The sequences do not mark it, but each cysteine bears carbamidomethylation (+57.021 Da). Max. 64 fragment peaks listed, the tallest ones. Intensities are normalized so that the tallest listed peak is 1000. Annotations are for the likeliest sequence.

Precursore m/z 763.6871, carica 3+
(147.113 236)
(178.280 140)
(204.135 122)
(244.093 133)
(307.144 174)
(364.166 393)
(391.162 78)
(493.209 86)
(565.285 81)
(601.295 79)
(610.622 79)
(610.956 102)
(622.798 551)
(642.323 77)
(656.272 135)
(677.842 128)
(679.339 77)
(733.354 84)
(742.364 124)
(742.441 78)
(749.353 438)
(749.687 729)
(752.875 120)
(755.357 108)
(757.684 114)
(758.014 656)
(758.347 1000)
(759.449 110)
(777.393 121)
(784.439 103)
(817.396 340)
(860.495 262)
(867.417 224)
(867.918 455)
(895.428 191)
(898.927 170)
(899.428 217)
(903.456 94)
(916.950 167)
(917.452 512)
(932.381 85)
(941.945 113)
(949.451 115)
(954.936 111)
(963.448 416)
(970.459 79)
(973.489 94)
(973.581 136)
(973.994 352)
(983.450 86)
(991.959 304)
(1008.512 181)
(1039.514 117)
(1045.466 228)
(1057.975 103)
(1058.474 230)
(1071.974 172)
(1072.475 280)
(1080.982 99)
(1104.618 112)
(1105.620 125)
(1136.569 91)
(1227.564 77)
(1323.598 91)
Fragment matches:
y1	147.113
y2	307.144
y3	364.166
y4	493.209
b9 2+	565.285
b10 2+	622.798
y5	656.272
b11 2+	679.339
b12 2+	752.875
precursor-H2O 3+	757.684
precursor-NH3 3+	758.014
precursor-NH3 3+ 13C	758.347
b13 2+	817.396
b14 2+	898.927
b14 2+ 13C	899.428
y7	932.381
b15-NH3 2+	954.936
b15 2+	963.448
b16-NH3 2+	983.450
b16 2+	991.959
y8	1045.466
y17-H2O 2+	1057.975
y17-NH3 2+	1058.474
b17 2+	1071.974
b17 2+ 13C	1072.475
b10-NH3	1227.564
Sequence: (+43.01)-LSSERERVEDLFEYEGCK [0.50]; or another sequence or form [0.50]
Neutral mass: 2288.039 Da

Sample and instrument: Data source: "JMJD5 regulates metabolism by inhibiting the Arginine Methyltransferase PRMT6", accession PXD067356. Species in the dataset: Homo sapiens and Mus musculus. Conditions of this sample: genotype: JMJD5 catalytically dead mutant. Proteins were cut into peptides with trypsin. Setup: Orbitrap Fusion Lumos, HCD.